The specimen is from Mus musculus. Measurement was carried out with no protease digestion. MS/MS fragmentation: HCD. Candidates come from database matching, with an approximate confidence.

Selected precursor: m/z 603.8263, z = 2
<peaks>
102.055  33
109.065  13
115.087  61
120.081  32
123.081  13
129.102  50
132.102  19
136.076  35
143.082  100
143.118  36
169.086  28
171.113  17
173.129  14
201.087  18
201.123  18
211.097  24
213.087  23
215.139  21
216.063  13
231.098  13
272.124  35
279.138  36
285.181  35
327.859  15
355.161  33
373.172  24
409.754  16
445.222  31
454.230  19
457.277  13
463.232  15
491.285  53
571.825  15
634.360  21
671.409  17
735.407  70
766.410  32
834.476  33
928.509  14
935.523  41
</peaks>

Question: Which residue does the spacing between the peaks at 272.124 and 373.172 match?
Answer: The separation is 101.048, consistent with threonine (T) at residue mass 101.048.

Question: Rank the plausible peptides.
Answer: AAETVTKGGIM(+15.99)L [99%]

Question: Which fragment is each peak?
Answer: y1 (132.10), y2 (279.14), y6 (634.36), y7 (735.41), y8 (834.48), y9 (935.52), b2 (143.08), b3 (272.12), b4 (373.17), b10 (928.51), y2-CH4SO (215.14), y7-CH4SO (671.41), b4-H2O (355.16), b5-H2O (454.23), a2 (115.09), parent-CH4SO(2+) (571.83), GI-CO internal (143.12), GI internal (171.11), TV-CO internal (173.13), AE internal (201.09), TV internal (201.12), ET-H2O internal (213.09), ET internal (231.10), E immonium (102.06)

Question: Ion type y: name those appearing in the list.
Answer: y1, y2, y6, y7, y8 and y9.

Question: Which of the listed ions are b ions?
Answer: b2, b3, b4 and b10.

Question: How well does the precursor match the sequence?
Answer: +4.5 ppm, based on a calculated m/z of 603.8236.